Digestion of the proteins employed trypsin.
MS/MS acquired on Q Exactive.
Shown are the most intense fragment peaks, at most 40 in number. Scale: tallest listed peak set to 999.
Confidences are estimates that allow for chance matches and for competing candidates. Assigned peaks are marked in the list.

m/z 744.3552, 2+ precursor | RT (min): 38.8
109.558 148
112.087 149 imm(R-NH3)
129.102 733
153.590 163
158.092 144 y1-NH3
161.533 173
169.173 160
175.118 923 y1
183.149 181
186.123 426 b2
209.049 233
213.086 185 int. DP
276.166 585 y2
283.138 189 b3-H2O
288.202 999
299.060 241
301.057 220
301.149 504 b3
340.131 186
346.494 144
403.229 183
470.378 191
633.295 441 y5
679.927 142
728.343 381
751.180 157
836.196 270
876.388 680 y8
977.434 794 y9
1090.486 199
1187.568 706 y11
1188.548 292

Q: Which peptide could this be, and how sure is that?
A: GKDPLTGGEPMETR
Confidence: very high

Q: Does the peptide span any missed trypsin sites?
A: Missed cleavages: 1; C-terminal to K2.